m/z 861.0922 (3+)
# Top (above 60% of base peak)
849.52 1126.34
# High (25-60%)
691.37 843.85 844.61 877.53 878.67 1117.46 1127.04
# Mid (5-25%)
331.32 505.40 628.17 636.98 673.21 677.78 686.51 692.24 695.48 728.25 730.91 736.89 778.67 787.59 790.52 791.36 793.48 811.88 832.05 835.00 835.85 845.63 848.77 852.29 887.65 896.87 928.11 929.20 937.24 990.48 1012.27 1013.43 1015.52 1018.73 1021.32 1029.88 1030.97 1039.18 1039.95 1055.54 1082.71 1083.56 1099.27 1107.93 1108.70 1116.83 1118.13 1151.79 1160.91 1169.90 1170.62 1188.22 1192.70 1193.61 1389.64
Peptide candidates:
  IDNHYFPNTSTVTTLSVWSSSPK - 99%
Formula: C116H173N29O38 | Error: +2.0 ppm | Bond coverage: 9 of 22 | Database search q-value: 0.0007 | Neutral mass: 2580.255 Da | Residues the ladder does not order: I1-V12, P22-K23
Explained peaks: y3 = 331.32; y5 = 505.40; b11-H2O^2+ = 636.98; b12-H2O^2+ = 686.51; y6 = 691.37; y6 13C = 692.24; b12^2+ = 695.48; b13-H2O^2+ = 736.89; b14-H2O^2+ = 787.59; y7 = 790.52; y7 13C = 791.36; y8 = 877.53; y8 13C = 878.67; y17^2+ or b16^2+ = 896.87; b17-H2O^2+ = 937.24; y9 = 990.48; b18^2+ = 1039.18; b19^2+ = 1082.71; b20^2+ = 1126.34; b21^2+ = 1169.90; y11 = 1192.70; y11 13C = 1193.61; b12 = 1389.64

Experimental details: The study covers Bathymodiolus thermophilus and Bathymodiolus azoricus. Experimental condition: material: gill tissue. Proteins were proteolysed with trypsin. Fragment masses are of low resolution, good to about 0.5 m/z.